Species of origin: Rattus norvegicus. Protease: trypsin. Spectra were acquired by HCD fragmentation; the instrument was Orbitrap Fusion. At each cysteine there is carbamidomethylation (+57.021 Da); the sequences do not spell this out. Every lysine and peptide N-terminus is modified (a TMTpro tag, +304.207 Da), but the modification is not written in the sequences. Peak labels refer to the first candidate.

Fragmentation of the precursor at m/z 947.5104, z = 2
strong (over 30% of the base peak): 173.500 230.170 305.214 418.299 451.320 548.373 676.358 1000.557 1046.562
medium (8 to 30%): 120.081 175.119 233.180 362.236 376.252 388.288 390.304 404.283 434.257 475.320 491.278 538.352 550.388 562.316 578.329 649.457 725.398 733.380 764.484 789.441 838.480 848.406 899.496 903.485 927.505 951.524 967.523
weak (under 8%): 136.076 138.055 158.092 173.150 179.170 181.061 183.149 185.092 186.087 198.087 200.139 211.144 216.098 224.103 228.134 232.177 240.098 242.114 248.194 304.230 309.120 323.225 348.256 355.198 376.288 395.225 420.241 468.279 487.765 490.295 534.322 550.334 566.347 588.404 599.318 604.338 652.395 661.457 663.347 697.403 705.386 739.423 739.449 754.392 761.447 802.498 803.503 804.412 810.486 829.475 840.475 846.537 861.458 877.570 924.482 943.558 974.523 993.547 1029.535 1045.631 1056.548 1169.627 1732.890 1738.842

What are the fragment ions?
m/z 451.320: y1
m/z 538.352: y2
m/z 652.395: y3
m/z 739.423: y4
m/z 840.475: y5
m/z 927.505: y6
m/z 1056.548: y7
m/z 1169.627: y8
m/z 418.299: b1
m/z 578.329: b2
m/z 725.398: b3
m/z 838.480: b4
m/z 967.523: b5
m/z 390.304: a1
m/z 550.334: a2
m/z 697.403: a3
m/z 810.486: a4
m/z 120.081: immonium F
m/z 305.214: whole tag

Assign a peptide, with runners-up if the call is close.
LCFLESTSNSK (0.99)

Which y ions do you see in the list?
y1, y2, y3, y4, y5, y6, y7 and y8.

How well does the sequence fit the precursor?
The calculated m/z is 947.5154, so the error is -5.3 ppm.

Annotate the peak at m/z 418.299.
The peak at m/z 418.299 is assigned to b1, which represents the first residue (L), charge 1+.

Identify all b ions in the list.
b1, b2, b3, b4 and b5.